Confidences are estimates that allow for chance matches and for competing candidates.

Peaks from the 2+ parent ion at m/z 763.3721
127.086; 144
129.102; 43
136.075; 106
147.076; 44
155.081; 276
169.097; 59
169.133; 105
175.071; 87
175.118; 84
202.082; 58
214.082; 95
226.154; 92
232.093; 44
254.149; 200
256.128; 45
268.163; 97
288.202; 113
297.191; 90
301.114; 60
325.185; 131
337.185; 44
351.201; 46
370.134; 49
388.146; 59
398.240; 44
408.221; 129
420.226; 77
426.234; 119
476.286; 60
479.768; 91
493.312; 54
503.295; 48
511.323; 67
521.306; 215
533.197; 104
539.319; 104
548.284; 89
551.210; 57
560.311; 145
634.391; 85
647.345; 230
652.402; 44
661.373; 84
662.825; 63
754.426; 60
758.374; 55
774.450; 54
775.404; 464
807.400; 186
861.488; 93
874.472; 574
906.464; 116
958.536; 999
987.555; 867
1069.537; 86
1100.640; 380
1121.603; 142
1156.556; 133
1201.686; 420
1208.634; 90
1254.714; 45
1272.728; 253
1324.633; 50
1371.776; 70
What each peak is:
136.075 → imm(Y)
175.118 → y1
202.082 → b2
288.202 → y2
662.825 → y12^2+
807.400 → y7
906.464 → y8
1069.537 → y9
1156.556 → y10
1324.633 → y12
Sequences that fit:
1. SNPASYVGAFDEIR	strong, 90%
Mass error: +5.7 ppm; Explained intensity: 11%; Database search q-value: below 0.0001
Probable co-eluting peptide: GPVATILVQSGTLNR [z=2] - b2 155.081, b3 254.149, b4 325.185, b5 426.234, y4 503.295, b6 539.319, y5 560.311, y6 647.345, b7 652.402, y7 775.404, y8 874.472, y9 987.555, y10 1100.640, y11 1201.686, y12 1272.728

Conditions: Biological source: Burkholderia sp. H5.7(2011). Sample conditions: strain: SRS-46; genome: SAMN08567954; material: cells; treatment: untreated (no uranium); dose: 0 µM uranium; time: 1 day; medium: 4 M medium with 0.04% yeast extract. The protease here was trypsin. Acquired on Q Exactive.